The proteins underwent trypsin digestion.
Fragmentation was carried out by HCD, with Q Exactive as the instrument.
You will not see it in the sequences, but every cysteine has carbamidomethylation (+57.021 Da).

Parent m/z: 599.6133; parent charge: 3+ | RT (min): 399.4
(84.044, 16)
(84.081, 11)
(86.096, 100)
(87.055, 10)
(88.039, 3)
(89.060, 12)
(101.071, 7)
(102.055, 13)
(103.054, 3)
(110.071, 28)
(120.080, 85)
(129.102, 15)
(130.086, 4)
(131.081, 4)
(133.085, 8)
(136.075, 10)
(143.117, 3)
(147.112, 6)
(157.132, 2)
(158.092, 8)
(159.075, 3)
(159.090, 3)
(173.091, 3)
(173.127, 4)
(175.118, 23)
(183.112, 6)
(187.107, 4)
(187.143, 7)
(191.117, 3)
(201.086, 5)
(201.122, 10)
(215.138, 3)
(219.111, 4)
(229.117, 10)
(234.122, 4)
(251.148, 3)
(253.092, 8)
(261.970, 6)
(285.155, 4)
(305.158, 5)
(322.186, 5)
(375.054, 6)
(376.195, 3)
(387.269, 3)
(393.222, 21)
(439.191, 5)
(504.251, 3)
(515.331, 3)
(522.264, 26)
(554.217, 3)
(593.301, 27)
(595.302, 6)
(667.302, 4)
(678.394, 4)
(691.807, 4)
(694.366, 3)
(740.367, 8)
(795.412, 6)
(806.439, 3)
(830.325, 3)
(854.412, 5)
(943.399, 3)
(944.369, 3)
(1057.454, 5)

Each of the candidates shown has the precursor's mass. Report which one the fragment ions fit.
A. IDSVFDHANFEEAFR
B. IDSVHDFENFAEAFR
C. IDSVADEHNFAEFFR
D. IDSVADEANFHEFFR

Candidate B. The b and y ions that match come to 6 for A, 11 for B, 4 for C and 4 for D.

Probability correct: 99%
Matched peaks: 175.118 = y1, 322.186 = y2, 393.222 = y3, 522.264 = y4, 593.301 = y5, 740.367 = y6, 854.412 = y7, 691.807 = y11^2, 229.117 = b2, 667.302 = b6, 1057.454 = b9, 158.092 = y1-NH3, 305.158 = y2-NH3, 376.195 = y3-NH3, 504.251 = y4-H2O, 201.122 = a2, 173.091 = internal AE-CO, 187.107 = internal SV, 191.117 = internal FA-CO, 201.086 = internal AE, 219.111 = internal FA, 253.092 = internal HD, 439.191 = internal DSVH, 84.044 = imm E-H2O, 86.096 = imm L/I, 87.055 = imm N, 88.039 = imm D, 102.055 = imm E, 110.071 = imm H, 120.080 = imm F